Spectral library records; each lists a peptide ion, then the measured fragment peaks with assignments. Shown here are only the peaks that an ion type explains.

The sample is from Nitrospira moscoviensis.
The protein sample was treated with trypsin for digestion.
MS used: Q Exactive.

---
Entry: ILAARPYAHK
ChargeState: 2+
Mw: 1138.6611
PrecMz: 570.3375
Mz: [84.082, 86.097, 101.108, 110.072, 129.102, 130.087, 136.076, 147.113, 199.181, 209.104, 227.176, 266.162, 284.172, 298.214, 299.185, 525.353, 615.327, 828.512, 856.507, 896.476, 913.500, 965.570, 993.566, 1026.590]
int: [38, 100, 3, 88, 31, 20, 4, 27, 45, 4, 18, 14, 12, 3, 3, 8, 3, 23, 25, 5, 23, 7, 8, 9]
annotation: ["imm K-NH3", "imm L/I", "imm K", "imm H", "y1-H2O", "y1-NH3", "imm Y", "y1", "a2", "internal AH", "b2", "y2-H2O", "y2", "b3", "internal AAR", "b5", "y5", "a8", "b8", "y8-NH3", "y8", "a9", "b9", "y9"]
Probability correct: 99%

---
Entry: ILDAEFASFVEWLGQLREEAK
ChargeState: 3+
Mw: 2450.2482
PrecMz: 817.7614
Mz: [187.072, 199.181, 200.139, 201.087, 201.124, 207.113, 218.151, 219.114, 227.176, 229.119, 235.108, 249.123, 277.119, 288.137, 300.155, 306.145, 316.114, 334.178, 342.204, 348.156, 376.189, 429.199, 615.336, 632.341, 745.420, 846.442, 873.482, 881.961, 913.482, 930.502, 955.499, 956.005, 1043.586, 1113.054, 1212.641, 1229.666, 1340.694, 1341.706, 1358.712, 1457.777, 1604.854, 1691.877, 1762.911]
int: [26, 100, 5, 14, 9, 8, 14, 9, 33, 20, 10, 7, 9, 15, 14, 11, 37, 5, 30, 13, 5, 12, 5, 11, 12, 10, 10, 8, 6, 61, 7, 10, 33, 6, 5, 38, 6, 7, 41, 26, 11, 18, 8]
annotation: ["internal DA", "a2", "y2-H2O", "internal AE", "y2-NH3", "internal SF-CO", "y2", "internal FA", "b2", "internal LD", "internal SF", "internal EF-CO", "internal EF", "internal FAS-H2O", "internal LDA", "internal FAS", "internal DAE", "internal SFV", "b3", "internal AEF", "internal FVE", "internal LDAE", "y10^2", "y5", "y6", "y14^2", "y7", "y15^2", "y8-NH3", "y8", "y16^2", "y16^2 isotope", "y9", "y19^2", "y10-NH3", "y10", "y11-H2O", "y11-H2O isotope", "y11", "y12", "y13", "y14", "y15"]
Probability correct: 99%